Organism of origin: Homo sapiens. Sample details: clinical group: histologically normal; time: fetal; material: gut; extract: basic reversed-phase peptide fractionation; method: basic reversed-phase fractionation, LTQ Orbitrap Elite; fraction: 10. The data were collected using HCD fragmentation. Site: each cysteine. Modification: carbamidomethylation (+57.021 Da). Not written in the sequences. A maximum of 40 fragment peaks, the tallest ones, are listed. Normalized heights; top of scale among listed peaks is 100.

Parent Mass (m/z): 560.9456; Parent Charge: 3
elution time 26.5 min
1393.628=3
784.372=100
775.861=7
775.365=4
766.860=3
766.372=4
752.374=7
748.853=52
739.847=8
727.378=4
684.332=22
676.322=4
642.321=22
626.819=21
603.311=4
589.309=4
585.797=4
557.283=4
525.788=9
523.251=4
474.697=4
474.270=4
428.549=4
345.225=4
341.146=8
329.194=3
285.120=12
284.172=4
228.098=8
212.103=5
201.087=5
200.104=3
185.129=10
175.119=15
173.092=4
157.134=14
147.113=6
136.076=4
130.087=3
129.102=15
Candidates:
- IAEDSDRKYEEVAR: near certain
Formula: C70H113N21O27 | Theoretical neutral mass: 1679.8115 Da | Intensity explained: 70% | Protein: Tropomyosin beta chain (TPM2, P07951) | Protein positions: 154-167 | Species: Homo sapiens | Residues whose order the peaks leave open: S5-D6, R7-K8, V12-A13
Peaks accounted for:
784.372	y13^2
748.853	y12^2
684.332	y11^2
626.819	y10^2
175.119	y1
157.134	a2
185.129	b2
525.788	y8^2
739.847	y12-18^2
775.861	y13-17^2
201.087	internal-AE
136.076	imm Y
345.225	y3
603.311	y5
523.251	y13^3
775.365	y13-18^2
766.372	y6
173.092	internal-AE-28
474.270	y4